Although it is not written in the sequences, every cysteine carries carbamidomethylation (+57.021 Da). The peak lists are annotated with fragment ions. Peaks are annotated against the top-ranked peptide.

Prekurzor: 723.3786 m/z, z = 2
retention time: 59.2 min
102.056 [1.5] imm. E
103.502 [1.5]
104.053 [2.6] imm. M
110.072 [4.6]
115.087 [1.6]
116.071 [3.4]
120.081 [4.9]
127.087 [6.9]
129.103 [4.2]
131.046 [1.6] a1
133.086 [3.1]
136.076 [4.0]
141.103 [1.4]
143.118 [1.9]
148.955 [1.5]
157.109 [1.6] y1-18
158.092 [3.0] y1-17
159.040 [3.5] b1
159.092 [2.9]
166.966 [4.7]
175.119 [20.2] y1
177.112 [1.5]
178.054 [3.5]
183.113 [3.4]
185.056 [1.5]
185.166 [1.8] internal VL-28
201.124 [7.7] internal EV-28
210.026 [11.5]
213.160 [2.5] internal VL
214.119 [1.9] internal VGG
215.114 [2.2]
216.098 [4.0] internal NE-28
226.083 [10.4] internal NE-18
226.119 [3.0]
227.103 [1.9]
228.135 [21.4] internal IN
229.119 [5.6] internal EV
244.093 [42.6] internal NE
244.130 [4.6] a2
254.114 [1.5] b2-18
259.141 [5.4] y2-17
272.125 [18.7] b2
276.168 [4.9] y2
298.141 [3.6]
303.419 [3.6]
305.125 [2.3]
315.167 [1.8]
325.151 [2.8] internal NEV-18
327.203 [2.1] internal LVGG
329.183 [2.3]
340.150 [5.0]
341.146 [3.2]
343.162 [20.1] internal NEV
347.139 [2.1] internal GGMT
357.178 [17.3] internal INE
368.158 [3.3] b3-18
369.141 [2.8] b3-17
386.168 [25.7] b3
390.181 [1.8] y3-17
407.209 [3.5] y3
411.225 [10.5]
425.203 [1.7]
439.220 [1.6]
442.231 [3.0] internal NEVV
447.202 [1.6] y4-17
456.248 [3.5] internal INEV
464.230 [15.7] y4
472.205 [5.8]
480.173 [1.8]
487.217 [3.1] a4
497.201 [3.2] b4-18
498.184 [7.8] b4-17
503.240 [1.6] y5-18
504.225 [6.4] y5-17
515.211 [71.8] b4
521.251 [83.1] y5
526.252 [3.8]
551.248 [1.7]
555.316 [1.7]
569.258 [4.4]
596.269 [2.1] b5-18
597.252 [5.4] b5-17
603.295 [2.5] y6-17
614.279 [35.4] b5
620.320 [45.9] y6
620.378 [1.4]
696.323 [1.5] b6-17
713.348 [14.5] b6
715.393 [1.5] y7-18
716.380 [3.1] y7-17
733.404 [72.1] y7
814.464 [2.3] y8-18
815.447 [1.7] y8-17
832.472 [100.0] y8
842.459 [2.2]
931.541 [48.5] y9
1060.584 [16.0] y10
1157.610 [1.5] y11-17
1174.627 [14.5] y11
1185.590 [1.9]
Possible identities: {"[Carbamyl]-DINEVVLVGGMTR": "leaning, 70%"}
Precursor neutral mass: 1444.743 Da

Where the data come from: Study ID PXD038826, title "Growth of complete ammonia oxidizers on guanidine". organism=Candidatus Nitrospira inopinata. The enzyme used for digestion was trypsin. Precursors were fragmented using HCD; instrument: Q Exactive HF.